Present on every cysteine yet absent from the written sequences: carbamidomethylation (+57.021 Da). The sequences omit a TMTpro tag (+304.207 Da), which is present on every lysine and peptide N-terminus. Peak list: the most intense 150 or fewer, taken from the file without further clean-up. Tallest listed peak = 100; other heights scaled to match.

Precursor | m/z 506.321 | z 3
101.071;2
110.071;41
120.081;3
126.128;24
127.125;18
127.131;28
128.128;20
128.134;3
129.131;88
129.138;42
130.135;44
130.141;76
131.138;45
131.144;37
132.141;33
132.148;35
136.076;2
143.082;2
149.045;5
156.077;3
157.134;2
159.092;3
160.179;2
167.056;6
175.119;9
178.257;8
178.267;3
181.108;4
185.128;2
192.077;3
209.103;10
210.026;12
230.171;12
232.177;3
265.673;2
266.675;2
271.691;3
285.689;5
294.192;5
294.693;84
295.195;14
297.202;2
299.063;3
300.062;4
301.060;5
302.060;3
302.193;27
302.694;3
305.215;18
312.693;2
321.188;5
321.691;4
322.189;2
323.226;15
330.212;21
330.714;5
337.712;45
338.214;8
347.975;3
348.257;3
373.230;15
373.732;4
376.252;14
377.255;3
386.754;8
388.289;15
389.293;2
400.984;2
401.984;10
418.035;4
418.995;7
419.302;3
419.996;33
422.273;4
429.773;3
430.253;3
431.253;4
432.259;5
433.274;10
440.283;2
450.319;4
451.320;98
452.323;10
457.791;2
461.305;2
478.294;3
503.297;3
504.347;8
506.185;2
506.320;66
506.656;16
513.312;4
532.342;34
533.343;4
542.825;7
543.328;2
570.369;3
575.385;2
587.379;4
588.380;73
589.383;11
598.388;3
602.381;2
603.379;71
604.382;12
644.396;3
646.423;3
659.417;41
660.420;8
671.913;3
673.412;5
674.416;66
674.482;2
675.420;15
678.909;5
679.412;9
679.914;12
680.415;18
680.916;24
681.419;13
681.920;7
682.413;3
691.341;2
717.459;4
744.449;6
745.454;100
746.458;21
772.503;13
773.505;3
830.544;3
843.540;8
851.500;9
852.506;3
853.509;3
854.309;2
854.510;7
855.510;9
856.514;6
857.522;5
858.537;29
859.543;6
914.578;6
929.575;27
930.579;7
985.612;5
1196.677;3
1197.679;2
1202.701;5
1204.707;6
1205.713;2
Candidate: QIQALAHK
P(correct): 75%
Lower-ranked matches: none of these (confidence 25%)
Peak labels: y1 (451.320), y2 (588.380), y2 2+ (294.693), y3 (659.417), y3 2+ (330.212), y4 (772.503), y4 2+ (386.754), y5 (843.540), y5 2+ (422.273), b1 (433.274), b3 (674.416), b4 (745.454), b5 (858.537), b6 (929.575), y2-H2O (570.369), a3 (646.423), a4 (717.459), a5 (830.544), precursor 3+ (506.320), internal-AL-CO (157.134), internal-AH-CO (181.108), internal-AL (185.128), internal-AH (209.103), internal-LAH (322.189), imm. Q (101.071), imm. H (110.071), tag ion (305.215), reporter (126.128), reporter (127.125), reporter (127.131), reporter (128.128), reporter (128.134), reporter (129.131), reporter (129.138), reporter (130.135), reporter (130.141), reporter (131.138), reporter (131.144), reporter (132.141), reporter (132.148), y2 2+ isotope (295.195), y3 2+ isotope (330.714), y1 isotope (452.323), precursor 3+ isotope (506.656), y2 isotope (589.383), y3 isotope (660.420), b3 isotope (675.420), b4 isotope (746.458), y4 isotope (773.505), b5 isotope (859.543), b6 isotope (930.579)

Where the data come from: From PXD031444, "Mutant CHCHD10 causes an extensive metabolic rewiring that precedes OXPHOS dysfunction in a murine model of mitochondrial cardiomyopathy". Species of origin: Mus musculus. Sample details: material: heart. The protease here was trypsin. Instrument and fragmentation method: Orbitrap Fusion Lumos, HCD.